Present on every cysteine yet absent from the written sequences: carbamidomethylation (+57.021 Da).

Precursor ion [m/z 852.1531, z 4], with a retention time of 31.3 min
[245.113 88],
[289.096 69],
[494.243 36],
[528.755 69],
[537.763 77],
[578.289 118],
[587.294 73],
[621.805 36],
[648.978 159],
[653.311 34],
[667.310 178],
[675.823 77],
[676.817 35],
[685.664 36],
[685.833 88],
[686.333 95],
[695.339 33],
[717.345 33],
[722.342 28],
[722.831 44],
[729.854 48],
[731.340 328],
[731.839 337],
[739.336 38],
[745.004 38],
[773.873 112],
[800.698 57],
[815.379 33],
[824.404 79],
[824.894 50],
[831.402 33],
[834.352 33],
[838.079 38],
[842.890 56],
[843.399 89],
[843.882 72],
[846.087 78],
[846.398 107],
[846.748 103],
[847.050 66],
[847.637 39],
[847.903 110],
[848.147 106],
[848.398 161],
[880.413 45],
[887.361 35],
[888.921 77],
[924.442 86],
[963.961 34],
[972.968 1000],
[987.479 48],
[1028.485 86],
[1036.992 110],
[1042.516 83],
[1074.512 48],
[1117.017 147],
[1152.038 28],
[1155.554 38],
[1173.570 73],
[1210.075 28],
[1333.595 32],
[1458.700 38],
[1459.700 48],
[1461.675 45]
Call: GPVHLHCSVSVCQPAETPSCVVTCPDLSRR
Confidence: good, 90%
Molecular formula: C140H229N45O46S4
Calculated monoisotopic mass: 3404.5846 Da
Matched intensity: 72%
Residues whose order the peaks leave open: G1-V9, P18-V21, V22-R30
What each peak is: 289.10 -> internal-CQ | 494.24 -> b9++ | 528.76 -> b10-H2O++ | 537.76 -> b10++ | 578.29 -> b11-H2O++ | 587.29 -> b11++ | 648.98 -> y17+++ | 667.31 -> b12++ | 722.34 -> b13-H2O++ | 722.83 -> b13-NH3++ | 731.34 -> b13++ | 731.84 -> b13++ isotope | 745.00 -> y19+++ | 773.87 -> y13++ | 815.38 -> b15++ | 824.40 -> y14++ | 847.64 -> parent-H2O++++ | 847.90 -> parent-NH3++++ | 848.15 -> parent-NH3++++ isotope | 848.40 -> parent-NH3++++ 2nd isotope | 880.41 -> y15-NH3++ | 888.92 -> y15++ | 924.44 -> y16++ | 963.96 -> y17-H2O++ | 972.97 -> y17++ | 987.48 -> b9 | 1028.49 -> y18-NH3++ | 1036.99 -> y18++ | 1074.51 -> b10 | 1117.02 -> y19++ | 1152.04 -> b21++ | 1155.55 -> b11-H2O | 1173.57 -> b11 | 1210.08 -> y21++ | 1333.60 -> b12 | 1461.68 -> b13

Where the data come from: Sample conditions: run type: standard. MS/MS fragmentation: HCD. Origin: chemical peptide synthesis.